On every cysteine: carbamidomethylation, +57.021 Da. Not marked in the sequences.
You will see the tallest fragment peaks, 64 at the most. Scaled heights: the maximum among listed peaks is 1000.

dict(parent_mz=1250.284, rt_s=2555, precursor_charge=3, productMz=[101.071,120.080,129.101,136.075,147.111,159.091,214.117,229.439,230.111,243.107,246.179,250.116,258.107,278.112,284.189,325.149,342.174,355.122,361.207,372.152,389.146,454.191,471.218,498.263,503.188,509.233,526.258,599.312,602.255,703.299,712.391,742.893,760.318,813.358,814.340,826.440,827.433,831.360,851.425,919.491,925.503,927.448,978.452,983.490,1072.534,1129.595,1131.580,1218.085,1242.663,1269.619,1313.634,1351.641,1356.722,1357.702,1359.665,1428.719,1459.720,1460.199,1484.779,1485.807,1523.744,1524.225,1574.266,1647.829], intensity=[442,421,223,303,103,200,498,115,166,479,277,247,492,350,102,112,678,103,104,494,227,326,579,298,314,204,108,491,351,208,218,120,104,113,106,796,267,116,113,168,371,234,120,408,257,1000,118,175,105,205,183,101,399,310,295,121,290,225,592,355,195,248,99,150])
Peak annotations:
y1 +K	147.111
y2 +V	246.179
y3 +D	361.207
y4 +H	498.263
y5 +T	599.312
y6 +L	712.391
y7 +N	826.440
y8 +V	925.503
y10 +GF	1129.595
y11 +L	1242.663
y12 +N	1356.722
y14 +GA	1484.779
y14(2+)	742.893
y15 +Y	1647.829
y22(2+)	1218.085
y25(2+) +GLL	1359.665
y27(2+) +SL	1459.720
y29(2+) +GA	1523.744
y30(2+) +T	1574.266
b2 +VN	214.117
b3 +Q	342.174
b4 +E	471.218
b5 +M	602.255
b6 +T	703.299
b7 +G	760.318
b8 +A	831.360
b14	1428.719
y1-18	129.101
b3-17	325.149
b4-17	454.191
b8-18	813.358
b8-17	814.340
int(TGA)	230.111
int(NQ)	243.107
int(QE)	258.107
int(NQE)	372.152
int(QEM)	389.146
int(NQEM)	503.188
Q immonium	101.071
F immonium	120.080
Y immonium	136.075
W immonium	159.091
Likeliest peptide: VNQEMTGASLGLLNWNTGNTYGANLGFVNLTHDVK (0.99)
Modified residues: none
Monoisotopic mass: 3747.8315 Da
Protein match: PhaC PHA synthase (VC_2662, Q9KNR9)
Protein's organism: Vibrio cholerae

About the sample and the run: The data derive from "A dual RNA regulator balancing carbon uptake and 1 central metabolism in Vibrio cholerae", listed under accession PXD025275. The sample was prepared from Vibrio cholerae O1 biovar El Tor str. N16961. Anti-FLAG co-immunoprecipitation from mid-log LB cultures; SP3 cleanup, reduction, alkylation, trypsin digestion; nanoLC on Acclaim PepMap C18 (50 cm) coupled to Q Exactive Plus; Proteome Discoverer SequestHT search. The sample: material: cell lysate immunoprecipitate; genotype: wild type with empty vector control; treatment: anti-FLAG pull-down; medium: LB; time: mid-log phase. The peptides come from proteins digested with trypsin. Spectra from Q Exactive Plus, fragmentation method HCD.